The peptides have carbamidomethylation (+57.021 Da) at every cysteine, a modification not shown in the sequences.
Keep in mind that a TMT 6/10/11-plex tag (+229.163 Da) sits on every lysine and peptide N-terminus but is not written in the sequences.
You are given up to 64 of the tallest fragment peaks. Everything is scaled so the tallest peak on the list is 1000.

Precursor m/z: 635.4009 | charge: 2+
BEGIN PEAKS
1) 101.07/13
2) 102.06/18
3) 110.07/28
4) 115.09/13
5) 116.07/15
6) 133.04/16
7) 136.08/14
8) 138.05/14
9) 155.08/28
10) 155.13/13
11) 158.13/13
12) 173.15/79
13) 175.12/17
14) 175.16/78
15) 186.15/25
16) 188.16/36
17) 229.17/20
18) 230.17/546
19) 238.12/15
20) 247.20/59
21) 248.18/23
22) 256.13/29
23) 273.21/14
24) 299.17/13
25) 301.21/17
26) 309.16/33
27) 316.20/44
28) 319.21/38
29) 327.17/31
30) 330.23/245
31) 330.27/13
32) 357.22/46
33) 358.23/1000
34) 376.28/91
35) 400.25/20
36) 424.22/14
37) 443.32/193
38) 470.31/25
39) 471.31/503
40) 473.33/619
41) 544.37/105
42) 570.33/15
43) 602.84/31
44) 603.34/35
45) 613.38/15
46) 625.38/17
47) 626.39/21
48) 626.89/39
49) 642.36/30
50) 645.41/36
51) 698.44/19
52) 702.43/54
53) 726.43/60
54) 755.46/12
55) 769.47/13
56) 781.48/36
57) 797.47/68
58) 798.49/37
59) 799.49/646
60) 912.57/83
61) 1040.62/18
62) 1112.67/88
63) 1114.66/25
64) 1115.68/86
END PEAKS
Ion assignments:
mz,ion
376.28,y1 +K
473.33,y2 +P
544.37,y3 +A
645.41,y4 +T
702.43,y5 +G
799.49,y6 +P
400.25,y6 2+
912.57,y7 +I
358.23,b1 +Q
471.31,b2 +I
625.38,b4 +PG
726.43,b5 +T
797.47,b6 +A
781.48,y6-H2O
330.23,a1
443.32,a2
698.44,a5
769.47,a6
626.39,p-H2O 2+
155.08,int PG
238.12,int PGT-H2O
256.13,int PGT
327.17,int PGTA
101.07,immonium Q
230.17,cleaved tag
Candidate sequences:
  QIPGTAPK | very strong
Modified residues: only the fixed ones
Chemical formula: C52[13C]8H102N12[15N]2O15
Calculated mass: 1268.7858 Da
Mass error: +1.1 ppm
Bonds covered: 7 of 7
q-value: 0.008

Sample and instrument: Sample source (organism): Equus caballus. Sample conditions: material: saliva; mixed conditions: acute abdominal disease and healthy horses with pooled internal standard. Proteolysis was carried out with trypsin. The mass spectrometer used for acquisition was Q Exactive Plus.